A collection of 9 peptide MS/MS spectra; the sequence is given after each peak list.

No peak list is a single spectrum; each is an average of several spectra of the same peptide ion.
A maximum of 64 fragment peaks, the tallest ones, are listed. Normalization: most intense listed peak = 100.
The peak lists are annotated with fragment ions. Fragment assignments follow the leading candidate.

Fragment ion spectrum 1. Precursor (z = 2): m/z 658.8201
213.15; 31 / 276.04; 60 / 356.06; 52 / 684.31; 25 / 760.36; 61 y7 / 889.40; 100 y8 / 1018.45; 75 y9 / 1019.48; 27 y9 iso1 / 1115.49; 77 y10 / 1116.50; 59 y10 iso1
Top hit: SNPEETVQVEGK (highly likely, 90%)
Intensity explained: 70% | Order not fixed by the main ion series: S1-N2, T6-K12

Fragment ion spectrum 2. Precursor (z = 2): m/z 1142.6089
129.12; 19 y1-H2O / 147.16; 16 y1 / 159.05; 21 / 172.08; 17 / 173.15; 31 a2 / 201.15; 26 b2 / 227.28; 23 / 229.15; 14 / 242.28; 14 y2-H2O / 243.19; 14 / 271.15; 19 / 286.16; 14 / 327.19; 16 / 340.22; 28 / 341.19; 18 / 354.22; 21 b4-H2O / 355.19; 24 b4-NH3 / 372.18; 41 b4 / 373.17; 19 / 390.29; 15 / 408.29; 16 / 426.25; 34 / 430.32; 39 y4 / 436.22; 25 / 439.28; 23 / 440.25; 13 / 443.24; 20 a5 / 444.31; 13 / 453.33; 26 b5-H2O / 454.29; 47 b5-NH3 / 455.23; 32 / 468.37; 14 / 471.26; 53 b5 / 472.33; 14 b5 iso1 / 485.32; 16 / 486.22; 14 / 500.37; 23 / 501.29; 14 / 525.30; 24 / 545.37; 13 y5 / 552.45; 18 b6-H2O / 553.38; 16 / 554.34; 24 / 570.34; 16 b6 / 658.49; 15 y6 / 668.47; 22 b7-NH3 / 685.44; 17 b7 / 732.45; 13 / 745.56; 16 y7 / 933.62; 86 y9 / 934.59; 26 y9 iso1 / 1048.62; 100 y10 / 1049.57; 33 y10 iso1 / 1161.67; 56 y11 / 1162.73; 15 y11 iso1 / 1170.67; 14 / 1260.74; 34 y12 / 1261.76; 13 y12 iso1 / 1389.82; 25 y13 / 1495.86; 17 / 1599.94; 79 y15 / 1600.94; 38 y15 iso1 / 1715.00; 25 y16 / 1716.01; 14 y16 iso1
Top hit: SLGNVVDPLEVIN[Deamidated]GMSLDGLLK (almost certain, 99%)
Intensity explained: 65% | Order not fixed by the main ion series: S1-L2, G3-N4, P8-L9, G14-M15, G19-L21

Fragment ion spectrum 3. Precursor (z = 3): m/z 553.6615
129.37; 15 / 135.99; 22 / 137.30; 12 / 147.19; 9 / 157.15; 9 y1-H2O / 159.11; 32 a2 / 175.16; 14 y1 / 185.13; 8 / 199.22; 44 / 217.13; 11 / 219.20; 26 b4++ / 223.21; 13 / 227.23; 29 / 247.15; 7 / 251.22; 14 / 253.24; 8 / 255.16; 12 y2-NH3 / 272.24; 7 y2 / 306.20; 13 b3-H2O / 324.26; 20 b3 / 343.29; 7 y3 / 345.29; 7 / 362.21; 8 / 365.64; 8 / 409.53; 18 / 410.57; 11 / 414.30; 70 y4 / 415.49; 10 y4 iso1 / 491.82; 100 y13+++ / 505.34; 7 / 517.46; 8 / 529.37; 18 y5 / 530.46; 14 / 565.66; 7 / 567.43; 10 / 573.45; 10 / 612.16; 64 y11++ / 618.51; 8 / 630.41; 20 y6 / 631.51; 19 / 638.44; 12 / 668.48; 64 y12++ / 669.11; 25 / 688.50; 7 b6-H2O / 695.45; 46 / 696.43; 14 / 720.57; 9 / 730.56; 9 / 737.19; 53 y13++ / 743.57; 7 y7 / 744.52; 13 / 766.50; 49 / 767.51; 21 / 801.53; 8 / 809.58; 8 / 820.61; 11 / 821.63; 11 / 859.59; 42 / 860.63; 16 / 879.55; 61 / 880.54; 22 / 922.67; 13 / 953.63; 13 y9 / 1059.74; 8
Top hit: SVHLLRPIITN[Deamidated]AAPR (almost certain, 99%)
Intensity explained: 44% | Order not fixed by the main ion series: S1-V2, L5-R6, P7-I8

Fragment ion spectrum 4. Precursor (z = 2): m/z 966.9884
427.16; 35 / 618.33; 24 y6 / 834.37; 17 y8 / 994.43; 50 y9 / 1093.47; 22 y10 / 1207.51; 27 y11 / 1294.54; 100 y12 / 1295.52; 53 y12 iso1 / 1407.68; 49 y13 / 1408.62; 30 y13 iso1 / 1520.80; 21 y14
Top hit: VNAQLISNVC[Carbamidomethyl]TDALSAEK (highly likely, 90%)
Intensity explained: 92% | Order not fixed by the main ion series: V1-Q4, T11-D12, A13-K18

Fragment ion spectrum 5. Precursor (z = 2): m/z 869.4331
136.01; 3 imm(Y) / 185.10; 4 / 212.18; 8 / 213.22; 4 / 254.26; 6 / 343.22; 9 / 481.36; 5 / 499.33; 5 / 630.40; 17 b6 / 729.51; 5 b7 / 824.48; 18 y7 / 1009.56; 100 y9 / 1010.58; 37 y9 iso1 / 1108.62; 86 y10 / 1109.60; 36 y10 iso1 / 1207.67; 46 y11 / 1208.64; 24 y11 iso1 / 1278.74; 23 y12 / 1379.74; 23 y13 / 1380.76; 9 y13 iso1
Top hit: VMQTAVVGQDGSLNYR (highly likely, 90%)
Intensity explained: 91% | Order not fixed by the main ion series: V1-Q3, G8-Q9, D10-R16

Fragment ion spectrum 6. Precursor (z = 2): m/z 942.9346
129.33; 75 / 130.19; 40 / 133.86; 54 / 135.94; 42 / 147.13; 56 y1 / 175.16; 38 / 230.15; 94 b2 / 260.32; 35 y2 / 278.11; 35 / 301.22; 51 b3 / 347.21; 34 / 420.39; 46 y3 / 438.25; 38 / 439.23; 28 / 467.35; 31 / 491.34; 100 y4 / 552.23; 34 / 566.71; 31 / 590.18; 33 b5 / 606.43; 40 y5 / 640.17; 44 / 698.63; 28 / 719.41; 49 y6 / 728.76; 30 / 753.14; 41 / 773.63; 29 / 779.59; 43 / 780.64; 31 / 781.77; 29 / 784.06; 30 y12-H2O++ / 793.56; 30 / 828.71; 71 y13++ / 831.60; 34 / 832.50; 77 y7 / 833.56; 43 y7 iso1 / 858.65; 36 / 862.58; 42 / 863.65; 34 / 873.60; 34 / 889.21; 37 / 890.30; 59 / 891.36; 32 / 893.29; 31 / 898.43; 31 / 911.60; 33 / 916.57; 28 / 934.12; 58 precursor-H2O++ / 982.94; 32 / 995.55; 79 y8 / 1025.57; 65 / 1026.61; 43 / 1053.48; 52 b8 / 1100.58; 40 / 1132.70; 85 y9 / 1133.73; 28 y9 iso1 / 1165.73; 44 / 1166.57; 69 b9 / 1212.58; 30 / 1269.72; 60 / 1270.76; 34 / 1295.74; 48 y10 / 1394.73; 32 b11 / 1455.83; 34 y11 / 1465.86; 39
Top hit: TQAEC[Carbamidomethyl]YHYLLDAC[Carbamidomethyl]IK (almost certain, 99%)
Intensity explained: 43% | Order not fixed by the main ion series: T1-Q2

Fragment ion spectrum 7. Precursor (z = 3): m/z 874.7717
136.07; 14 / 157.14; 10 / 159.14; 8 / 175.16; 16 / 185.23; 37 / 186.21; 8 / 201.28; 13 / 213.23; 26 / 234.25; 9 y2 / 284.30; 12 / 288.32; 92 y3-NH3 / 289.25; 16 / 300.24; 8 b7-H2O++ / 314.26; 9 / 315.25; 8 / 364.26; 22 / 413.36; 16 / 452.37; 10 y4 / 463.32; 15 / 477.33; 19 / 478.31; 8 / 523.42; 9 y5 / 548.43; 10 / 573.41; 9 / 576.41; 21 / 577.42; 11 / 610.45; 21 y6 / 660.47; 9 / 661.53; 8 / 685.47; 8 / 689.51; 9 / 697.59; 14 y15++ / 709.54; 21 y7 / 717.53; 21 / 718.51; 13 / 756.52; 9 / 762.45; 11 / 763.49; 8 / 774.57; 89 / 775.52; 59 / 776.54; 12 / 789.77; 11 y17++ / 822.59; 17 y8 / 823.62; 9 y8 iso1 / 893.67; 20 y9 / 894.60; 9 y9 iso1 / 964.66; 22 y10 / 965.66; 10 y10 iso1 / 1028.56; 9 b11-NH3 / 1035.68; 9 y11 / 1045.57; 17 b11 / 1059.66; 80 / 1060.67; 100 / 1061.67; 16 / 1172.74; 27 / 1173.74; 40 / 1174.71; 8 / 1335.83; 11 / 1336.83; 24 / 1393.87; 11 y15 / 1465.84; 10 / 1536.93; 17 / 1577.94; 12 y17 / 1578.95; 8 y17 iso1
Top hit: TASQSAANSNLPSPSSSAAALVSAFASK (highly likely, 90%)
Intensity explained: 28% | Order not fixed by the main ion series: T1-L11, P12-S13, P14-S17, F25-A26, S27-K28

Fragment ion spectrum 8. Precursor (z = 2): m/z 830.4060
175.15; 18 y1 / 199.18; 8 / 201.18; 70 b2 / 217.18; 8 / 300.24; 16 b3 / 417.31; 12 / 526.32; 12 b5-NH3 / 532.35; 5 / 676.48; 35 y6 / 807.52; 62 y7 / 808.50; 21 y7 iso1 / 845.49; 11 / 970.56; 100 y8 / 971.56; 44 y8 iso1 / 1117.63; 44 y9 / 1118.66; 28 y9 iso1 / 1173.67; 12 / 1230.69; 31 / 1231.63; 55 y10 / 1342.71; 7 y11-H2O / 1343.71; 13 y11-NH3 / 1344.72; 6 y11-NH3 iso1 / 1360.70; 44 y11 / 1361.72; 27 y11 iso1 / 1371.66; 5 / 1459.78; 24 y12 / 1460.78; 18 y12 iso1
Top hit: TVVENFYMTDAITR (almost certain, 99%)
Intensity explained: 88% | Order not fixed by the main ion series: T1-V2, T9-T13

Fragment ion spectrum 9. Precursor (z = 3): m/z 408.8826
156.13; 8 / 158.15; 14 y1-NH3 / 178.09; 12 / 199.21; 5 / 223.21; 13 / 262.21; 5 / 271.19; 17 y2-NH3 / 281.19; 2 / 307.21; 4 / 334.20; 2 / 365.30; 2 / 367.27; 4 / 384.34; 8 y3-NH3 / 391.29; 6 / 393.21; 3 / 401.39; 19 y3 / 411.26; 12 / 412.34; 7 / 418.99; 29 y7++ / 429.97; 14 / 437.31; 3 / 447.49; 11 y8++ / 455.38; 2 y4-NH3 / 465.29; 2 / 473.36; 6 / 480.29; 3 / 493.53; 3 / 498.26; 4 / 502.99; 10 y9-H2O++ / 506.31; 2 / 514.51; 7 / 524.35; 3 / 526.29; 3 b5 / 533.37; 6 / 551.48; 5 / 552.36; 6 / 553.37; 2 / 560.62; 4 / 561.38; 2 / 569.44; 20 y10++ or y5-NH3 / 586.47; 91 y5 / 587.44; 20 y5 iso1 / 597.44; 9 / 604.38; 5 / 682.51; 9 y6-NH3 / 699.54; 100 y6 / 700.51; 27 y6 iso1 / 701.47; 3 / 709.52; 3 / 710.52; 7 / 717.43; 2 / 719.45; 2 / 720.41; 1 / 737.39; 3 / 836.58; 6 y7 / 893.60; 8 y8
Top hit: SDEGHLNALLR (almost certain, 99%)
Intensity explained: 67% | Order not fixed by the main ion series: S1-E3, N7-A8, L9-R11

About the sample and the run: Sample source (organism): Zea mays. How were the ions fragmented? By HCD. Fragment tolerance: 0.5 m/z.